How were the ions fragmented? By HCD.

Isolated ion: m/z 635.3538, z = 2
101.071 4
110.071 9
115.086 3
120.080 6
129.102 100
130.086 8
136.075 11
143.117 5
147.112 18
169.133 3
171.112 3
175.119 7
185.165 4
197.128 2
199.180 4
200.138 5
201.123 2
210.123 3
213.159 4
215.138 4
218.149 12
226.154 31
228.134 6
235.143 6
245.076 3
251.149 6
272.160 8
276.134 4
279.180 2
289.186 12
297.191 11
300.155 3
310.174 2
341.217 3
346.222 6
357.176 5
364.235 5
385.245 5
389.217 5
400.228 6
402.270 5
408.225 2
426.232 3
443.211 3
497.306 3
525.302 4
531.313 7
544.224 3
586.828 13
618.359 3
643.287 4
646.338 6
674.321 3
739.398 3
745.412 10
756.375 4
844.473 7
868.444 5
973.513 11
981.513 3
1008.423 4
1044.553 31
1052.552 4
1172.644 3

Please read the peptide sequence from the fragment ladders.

The 2+ precursor ion, m/z 635.3538, has neutral mass 1268.693 Da.

The y-ion series, read from the C-terminus, with a start of 19.018 (water plus a proton):
y1 147.112: +128.094 = K
y2 218.149: +71.037 = A
y3 289.186: +71.037 = A
y4 402.270: +113.084 = L/I
y5 531.313: +129.043 = E
y6 646.338: +115.025 = D
y7 745.412: +99.074 = V
y8 844.473: +99.061 = V
y9 973.513: +129.040 = E
y10 1044.553: +71.040 = A
y11 1172.644: +128.091 = K
Whole peptide (MH+) minus the last y ion: 97.06 = P

Reading from the N-terminal end, the b series starts at a proton (1.007):
b2 226.154: +225.147 = perhaps K + P (order unknown)
b3 297.191: +71.037 = A
b4 426.232: +129.041 = E
b5 525.302: +99.070 = V
b7 739.398: +214.096 = perhaps D + V (order unknown)
b8 868.444: +129.046 = E
b9 981.513: +113.069 = L/I
b10 1052.552: +71.039 = A
Between the last b ion and the whole peptide (MH+ - H2O): 199.14 = perhaps A + K (order unknown)

So the match is PKAEVVDEIAAK, and its mass works out to 1268.698 Da. Telling L from I takes more than these masses.

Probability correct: 99%
What each peak is: y1-H2O at 129.102; b2 at 226.154; y10 at 1044.553; y1 at 147.112; y11^2 at 586.828; y2 at 218.149; y3 at 289.186; b3 at 297.191; y9 at 973.513; y7 at 745.412; y1-NH3 at 130.086; y3-NH3 at 272.160; y8 at 844.473; y5 at 531.313; y6 at 646.338; y4 at 402.270; y4-NH3 at 385.245; y2-H2O at 200.138; b8 at 868.444; b5 at 525.302; b10 at 1052.552; b9 at 981.513; b4 at 426.232; internal AEV at 300.155; a5 at 497.306; y11 at 1172.644; internal EVVD at 443.211; internal DE at 245.076; b7 at 739.398; b3-H2O at 279.180; y2-NH3 at 201.123; b4-H2O at 408.225